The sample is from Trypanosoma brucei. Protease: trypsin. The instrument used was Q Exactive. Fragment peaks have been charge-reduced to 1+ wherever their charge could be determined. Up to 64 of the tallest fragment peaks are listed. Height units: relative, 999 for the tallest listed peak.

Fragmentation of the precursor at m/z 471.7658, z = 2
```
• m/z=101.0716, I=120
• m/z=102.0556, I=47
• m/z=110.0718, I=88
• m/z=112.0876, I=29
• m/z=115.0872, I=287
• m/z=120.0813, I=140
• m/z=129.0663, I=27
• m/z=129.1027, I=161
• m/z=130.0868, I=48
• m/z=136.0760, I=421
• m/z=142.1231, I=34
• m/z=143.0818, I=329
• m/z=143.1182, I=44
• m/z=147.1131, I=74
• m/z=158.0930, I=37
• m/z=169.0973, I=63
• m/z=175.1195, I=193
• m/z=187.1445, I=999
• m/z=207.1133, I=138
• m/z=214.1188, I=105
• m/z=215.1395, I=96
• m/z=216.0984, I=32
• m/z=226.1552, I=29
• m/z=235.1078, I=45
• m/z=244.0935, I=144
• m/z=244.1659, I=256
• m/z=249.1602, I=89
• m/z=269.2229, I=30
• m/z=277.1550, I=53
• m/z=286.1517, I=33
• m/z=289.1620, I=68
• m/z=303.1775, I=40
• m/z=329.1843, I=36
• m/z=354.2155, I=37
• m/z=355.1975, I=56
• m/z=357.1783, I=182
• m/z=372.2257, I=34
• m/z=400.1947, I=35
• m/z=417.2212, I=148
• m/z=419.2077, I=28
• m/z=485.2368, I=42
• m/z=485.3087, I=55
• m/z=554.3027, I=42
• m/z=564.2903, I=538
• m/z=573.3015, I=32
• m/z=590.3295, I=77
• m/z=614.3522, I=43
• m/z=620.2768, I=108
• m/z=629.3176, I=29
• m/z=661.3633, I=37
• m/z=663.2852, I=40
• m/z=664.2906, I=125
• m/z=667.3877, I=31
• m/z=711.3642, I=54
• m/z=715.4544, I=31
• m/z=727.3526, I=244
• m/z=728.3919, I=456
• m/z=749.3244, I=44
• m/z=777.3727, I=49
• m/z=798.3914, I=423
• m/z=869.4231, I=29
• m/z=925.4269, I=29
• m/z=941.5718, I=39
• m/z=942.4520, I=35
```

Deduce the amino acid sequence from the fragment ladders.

Precursor at m/z 471.7658 and 2+, hence neutral mass 941.517 Da.

y ions: C-terminus first, starting mass water plus a proton (19.018):
y1 147.1131: +128.0953 = K
y2 244.1659: +97.0528 = P
y3 372.2257: +128.0598 = Q
y4 485.3087: +113.0830 = L/I
y5 614.3522: +129.0435 = E
y6 728.3919: +114.0397 = N
From: last y ion; to: whole peptide (MH+); difference: 214.13 = a gap, perhaps L/I + T

b series, read from the N-terminus, starting from a proton (1.007):
b2 215.1395: +214.1322 = a gap, perhaps L/I + T
b3 329.1843: +114.0448 = N

The steps fix (214.1322 Da)NELQPK, where a mass stands for residues that they leave open. L is written for L/I.

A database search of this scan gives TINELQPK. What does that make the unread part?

Gap 214.1322 -> TI (214.132)
The whole peptide comes to 941.518 Da, against 941.517 measured.

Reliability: firm
Assignments: [(101.0716, "imm(Q)"), (102.0556, "imm(E)"), (129.1027, "y1-H2O"), (130.0868, "y1-NH3"), (147.1131, "y1"), (187.1445, "a2"), (215.1395, "b2"), (226.1552, "y2-H2O"), (244.1659, "y2"), (329.1843, "b3"), (354.2155, "y3-H2O"), (355.1975, "y3-NH3"), (357.1783, "internal-INE"), (372.2257, "y3"), (485.2368, "internal-NELQ"), (485.3087, "y4"), (614.3522, "y5"), (711.3642, "y6-NH3"), (728.3919, "y6")]